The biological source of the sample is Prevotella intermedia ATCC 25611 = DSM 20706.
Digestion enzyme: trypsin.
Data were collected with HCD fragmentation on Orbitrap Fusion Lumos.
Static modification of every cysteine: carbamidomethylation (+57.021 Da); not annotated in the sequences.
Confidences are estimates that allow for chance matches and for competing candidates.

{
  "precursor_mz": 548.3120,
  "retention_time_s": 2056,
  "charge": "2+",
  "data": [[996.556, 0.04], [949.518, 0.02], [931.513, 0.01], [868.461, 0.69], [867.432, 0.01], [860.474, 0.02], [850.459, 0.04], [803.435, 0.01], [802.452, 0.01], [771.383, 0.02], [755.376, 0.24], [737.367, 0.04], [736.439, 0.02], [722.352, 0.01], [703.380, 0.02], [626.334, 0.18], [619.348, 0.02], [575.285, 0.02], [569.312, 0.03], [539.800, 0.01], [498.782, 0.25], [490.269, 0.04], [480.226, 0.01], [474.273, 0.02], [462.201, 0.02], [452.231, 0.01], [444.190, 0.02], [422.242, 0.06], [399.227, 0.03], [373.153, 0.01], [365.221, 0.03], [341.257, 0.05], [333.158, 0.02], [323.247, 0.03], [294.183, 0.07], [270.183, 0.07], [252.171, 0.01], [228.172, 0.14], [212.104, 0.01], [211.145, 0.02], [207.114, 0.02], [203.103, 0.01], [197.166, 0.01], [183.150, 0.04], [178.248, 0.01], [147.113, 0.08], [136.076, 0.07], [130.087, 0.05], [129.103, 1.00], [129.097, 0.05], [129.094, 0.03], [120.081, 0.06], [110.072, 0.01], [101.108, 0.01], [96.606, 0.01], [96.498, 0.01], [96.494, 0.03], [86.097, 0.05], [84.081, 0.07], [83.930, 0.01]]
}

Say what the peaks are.
147.113	y1
294.183	y2
365.221	y3
422.242	y4
569.312	y5
626.334	y6
755.376	y7
868.461	y8
996.556	y9
498.782	y9^2+
228.172	b2
341.257	b3
802.452	b8
949.518	b9
129.103	y1-18
130.087	y1-17
737.367	y7-18
850.459	y8-18
490.269	y9-17^2+
211.145	b2-17
323.247	b3-18
931.513	b9-18
539.800	precursor-17^2+
333.158	int(GFGA)
84.081	K-17 immonium
86.097	L/I immonium
101.108	K immonium
120.081	F immonium

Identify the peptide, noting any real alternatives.
VKLEGFGAFK (0.99)

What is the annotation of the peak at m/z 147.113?
Peak at m/z 147.113, assigned y1: the last residue (K), charge 1+.

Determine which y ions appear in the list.
y1, y2, y3, y4, y5, y6, y7, y8 and y9.